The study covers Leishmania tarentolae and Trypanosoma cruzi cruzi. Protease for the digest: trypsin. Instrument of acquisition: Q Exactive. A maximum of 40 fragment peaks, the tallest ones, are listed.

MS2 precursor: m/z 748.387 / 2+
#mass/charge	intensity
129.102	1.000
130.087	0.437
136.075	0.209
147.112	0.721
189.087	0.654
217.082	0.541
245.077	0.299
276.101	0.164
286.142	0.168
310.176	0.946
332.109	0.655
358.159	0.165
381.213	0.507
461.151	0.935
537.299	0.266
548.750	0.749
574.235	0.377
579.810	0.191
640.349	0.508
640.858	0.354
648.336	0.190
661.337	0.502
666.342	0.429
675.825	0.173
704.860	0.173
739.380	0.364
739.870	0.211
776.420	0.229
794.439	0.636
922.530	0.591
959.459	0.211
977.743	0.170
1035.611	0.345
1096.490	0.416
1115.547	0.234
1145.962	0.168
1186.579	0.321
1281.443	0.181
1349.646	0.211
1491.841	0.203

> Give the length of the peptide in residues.
13 residues long.

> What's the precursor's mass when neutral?
1494.759 Da; that is (m/z − 1.00728) times 2.

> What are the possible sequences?
SEDELKKEGVAYK
Confidence in the match: 0.99
Competing matches: none found

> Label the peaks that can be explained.
129.102: y1-H2O; 130.087: y1-NH3; 136.075: imm Y; 147.112: y1; 189.087: a2; 217.082: b2; 245.077: internal ED; 310.176: y2; 332.109: b3; 358.159: internal DEL; 381.213: y3; 461.151: b4; 537.299: y5; 574.235: b5; 640.349: y11(2+); 648.336: y6-H2O; 666.342: y6; 704.860: y12(2+); 739.380: precursor-H2O(2+); 739.870: precursor-NH3(2+); 776.420: y7-H2O; 794.439: y7; 922.530: y8; 959.459: b8; 1035.611: y9; 1115.547: b10; 1186.579: b11; 1349.646: b12

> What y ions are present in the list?
y1, y2, y3, y5, y6, y7, y8, y9, y11 and y12.

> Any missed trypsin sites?
The missed-cleavage count is 2, with no cut after K6 and K7.

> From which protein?
Dihydrolipoyl dehydrogenase (ECC02_003979, A0A7J6Y8L3, Trypanosoma cruzi), residues 478 to 490 (not unique: other genes encoding it, 2).

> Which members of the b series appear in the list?
b2, b3, b4, b5, b8, b10, b11 and b12.